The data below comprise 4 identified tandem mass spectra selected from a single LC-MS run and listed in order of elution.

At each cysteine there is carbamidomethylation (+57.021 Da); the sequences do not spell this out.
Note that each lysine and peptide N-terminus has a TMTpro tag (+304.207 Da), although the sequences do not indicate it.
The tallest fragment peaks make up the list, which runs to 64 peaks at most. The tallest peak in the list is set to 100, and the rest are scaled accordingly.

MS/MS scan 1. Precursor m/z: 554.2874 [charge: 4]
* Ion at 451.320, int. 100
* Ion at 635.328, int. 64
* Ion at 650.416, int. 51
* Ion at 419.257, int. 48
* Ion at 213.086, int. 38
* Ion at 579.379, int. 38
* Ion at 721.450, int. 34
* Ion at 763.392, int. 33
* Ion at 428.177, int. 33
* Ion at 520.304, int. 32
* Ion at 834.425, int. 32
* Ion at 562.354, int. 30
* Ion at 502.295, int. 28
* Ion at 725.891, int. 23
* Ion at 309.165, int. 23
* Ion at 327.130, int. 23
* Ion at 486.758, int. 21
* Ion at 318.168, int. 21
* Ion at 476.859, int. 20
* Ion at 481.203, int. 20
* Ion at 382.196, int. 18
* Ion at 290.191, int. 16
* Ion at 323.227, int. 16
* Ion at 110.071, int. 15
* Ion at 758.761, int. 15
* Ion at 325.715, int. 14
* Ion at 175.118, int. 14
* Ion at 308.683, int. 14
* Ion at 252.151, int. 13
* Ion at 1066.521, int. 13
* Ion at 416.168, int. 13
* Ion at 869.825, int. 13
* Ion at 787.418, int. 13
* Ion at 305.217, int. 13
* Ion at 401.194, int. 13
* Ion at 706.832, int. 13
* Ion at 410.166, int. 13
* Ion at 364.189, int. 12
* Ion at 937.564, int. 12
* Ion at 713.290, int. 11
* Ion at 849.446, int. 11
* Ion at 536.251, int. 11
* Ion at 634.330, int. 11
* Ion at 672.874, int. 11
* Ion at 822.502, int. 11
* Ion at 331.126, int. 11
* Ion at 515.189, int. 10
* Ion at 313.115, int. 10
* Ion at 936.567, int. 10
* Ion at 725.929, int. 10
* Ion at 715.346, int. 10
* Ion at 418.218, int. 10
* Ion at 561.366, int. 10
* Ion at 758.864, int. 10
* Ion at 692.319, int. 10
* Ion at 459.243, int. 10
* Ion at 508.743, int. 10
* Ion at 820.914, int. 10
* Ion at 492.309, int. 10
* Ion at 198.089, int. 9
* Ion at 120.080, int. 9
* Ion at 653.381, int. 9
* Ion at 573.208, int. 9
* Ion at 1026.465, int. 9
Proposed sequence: NTDQATMPDNTAAQK
Match confidence: very strong, 99%
Next best: none
Calculated monoisotopic mass: 2213.1243 Da; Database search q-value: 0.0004; Protein: Myosin-14 (MYH14, Q7Z406); Organism: Homo sapiens
Fragment matches: {"213.086": "internal PD", "290.191": "y2²⁺", "305.217": "intact tag", "313.115": "internal DNT-H2O", "325.715": "y3²⁺", "327.130": "internal PDN", "331.126": "internal DNT", "419.257": "b1", "428.177": "internal PDNT", "451.320": "y1", "492.309": "a2", "502.295": "b2-H2O", "520.304": "b2", "561.366": "y2-H2O", "562.354": "y2-NH3", "579.379": "y2", "635.328": "b3", "650.416": "y3", "721.450": "y4", "763.392": "b4", "822.502": "y5", "834.425": "b5", "1066.521": "b7"}

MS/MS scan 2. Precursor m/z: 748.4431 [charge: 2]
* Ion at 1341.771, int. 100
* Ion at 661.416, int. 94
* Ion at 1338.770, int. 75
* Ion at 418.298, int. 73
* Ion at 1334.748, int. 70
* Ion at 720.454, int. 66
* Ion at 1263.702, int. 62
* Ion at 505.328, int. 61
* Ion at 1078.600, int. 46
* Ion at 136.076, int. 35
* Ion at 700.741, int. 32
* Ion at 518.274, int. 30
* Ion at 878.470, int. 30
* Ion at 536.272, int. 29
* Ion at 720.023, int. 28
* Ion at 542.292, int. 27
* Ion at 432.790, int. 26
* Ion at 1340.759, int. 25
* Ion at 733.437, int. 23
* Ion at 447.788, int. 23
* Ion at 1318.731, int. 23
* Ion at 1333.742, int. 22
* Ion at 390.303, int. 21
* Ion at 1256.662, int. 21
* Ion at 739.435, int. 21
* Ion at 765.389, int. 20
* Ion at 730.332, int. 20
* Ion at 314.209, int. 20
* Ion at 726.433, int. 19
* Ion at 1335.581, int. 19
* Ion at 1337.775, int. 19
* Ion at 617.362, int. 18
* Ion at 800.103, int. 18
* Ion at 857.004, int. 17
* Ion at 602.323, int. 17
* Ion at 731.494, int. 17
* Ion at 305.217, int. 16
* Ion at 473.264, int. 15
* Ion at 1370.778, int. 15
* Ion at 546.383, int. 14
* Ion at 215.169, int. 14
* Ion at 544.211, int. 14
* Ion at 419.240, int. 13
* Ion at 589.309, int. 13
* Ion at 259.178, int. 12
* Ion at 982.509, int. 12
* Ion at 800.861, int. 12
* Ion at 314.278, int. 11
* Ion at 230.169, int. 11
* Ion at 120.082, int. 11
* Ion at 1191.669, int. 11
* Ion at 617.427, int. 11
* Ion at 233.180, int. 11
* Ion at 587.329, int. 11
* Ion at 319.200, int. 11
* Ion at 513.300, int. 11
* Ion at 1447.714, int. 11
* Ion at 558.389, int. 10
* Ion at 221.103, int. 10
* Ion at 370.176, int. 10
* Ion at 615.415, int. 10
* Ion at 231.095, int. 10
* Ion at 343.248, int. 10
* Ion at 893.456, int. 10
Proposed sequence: LSILYPATTGR
Match confidence: very strong, 99%
Next best: none
Calculated monoisotopic mass: 1494.8731 Da; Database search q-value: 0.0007; Protein: Peroxiredoxin-6 (PRDX6, P30041); Organism: Homo sapiens
Fragment matches: {"136.076": "imm Y", "390.303": "a1", "418.298": "b1", "505.328": "b2", "602.323": "y6", "731.494": "b4", "739.435": "precursor-H2O²⁺", "765.389": "y7", "878.470": "y8", "1078.600": "y10"}

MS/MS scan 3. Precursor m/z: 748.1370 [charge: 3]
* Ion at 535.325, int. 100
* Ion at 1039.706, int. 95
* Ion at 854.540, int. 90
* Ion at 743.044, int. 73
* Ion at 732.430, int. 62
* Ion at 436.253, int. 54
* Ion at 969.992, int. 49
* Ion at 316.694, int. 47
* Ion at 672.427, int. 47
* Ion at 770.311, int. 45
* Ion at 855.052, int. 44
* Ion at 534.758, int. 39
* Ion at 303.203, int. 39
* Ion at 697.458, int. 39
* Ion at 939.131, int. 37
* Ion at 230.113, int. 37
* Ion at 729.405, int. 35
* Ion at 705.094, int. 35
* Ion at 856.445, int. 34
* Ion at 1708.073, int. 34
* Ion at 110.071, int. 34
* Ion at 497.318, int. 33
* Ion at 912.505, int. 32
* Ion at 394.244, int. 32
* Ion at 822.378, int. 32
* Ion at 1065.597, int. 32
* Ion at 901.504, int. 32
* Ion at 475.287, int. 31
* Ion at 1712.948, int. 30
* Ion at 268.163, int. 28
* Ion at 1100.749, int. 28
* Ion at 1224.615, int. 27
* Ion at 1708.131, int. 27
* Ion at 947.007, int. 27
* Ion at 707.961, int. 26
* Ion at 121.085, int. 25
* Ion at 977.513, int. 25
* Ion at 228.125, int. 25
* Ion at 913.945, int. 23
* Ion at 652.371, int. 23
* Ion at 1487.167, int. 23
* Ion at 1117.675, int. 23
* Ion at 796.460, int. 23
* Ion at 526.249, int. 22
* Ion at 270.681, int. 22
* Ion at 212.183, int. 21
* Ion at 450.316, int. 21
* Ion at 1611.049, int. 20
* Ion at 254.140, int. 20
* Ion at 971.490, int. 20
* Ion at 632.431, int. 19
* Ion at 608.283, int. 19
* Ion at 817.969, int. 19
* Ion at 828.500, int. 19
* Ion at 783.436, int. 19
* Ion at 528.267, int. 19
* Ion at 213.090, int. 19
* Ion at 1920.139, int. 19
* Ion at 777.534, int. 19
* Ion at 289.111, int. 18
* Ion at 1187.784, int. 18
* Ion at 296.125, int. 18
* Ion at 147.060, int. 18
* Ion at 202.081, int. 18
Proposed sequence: MVPPVQVSPLIKLGR
Match confidence: very strong, 99%
Next best: none
Calculated monoisotopic mass: 2241.3892 Da; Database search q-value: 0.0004; Protein: ATP synthase F(0) complex subunit e, mitochondrial (ATP5ME, P56385); Organism: Homo sapiens
Fragment matches: {"436.253": "b1", "535.325": "b2", "707.961": "y10²⁺", "777.534": "y4", "828.500": "b5", "854.540": "y13²⁺", "1100.749": "y7", "1187.784": "y8", "1611.049": "y12", "1708.073": "y13"}

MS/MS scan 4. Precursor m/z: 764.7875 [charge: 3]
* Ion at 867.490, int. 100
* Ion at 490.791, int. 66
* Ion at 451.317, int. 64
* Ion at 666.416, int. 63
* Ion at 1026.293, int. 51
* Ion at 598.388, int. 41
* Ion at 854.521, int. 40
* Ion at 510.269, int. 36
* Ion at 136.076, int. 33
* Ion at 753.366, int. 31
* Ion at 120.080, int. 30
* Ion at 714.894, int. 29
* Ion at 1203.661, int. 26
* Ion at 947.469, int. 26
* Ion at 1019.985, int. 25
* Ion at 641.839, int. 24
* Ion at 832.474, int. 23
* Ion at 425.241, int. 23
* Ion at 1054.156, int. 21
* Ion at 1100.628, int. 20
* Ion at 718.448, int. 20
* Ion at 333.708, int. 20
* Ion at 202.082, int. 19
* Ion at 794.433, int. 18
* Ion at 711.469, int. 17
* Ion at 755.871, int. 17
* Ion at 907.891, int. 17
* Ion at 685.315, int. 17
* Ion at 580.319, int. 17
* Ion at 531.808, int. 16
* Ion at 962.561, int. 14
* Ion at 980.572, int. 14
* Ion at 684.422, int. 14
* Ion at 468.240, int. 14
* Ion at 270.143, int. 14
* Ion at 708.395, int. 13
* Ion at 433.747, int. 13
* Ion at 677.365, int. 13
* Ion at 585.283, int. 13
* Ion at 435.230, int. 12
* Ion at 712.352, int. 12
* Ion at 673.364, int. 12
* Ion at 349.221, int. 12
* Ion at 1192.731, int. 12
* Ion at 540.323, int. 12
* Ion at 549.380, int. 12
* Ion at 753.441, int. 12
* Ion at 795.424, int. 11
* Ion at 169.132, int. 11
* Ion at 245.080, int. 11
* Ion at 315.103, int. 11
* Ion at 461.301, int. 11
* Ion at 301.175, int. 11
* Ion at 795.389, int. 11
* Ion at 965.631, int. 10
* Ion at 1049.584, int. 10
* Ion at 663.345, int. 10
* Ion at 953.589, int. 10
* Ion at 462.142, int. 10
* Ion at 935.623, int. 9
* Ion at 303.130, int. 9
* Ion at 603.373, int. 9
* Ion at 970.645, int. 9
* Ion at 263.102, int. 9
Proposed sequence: TLFSNIVLSGGSTLFK
Match confidence: very strong, 99%
Next best: none
Calculated monoisotopic mass: 2291.3386 Da; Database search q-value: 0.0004; Protein: Alpha-centractin (ACTR1A, P61163); Organism: Homo sapiens
Fragment matches: {"120.080": "imm F", "202.082": "internal SGG", "303.130": "internal GGST", "451.317": "y1", "598.388": "y2", "666.416": "b3", "711.469": "y3", "753.441": "b4", "867.490": "b5", "962.561": "b6-H2O", "980.572": "b6", "1100.628": "y8", "1192.731": "b8"}

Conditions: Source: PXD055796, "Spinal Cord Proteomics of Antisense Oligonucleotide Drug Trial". This sample is of Homo sapiens origin. The sample: run type: fraction series; material: spinal cord tissue; extract: high-pH reversed-phase peptide fraction; fraction: 58. The digest was prepared with trypsin. Measured on Orbitrap Astral (HCD).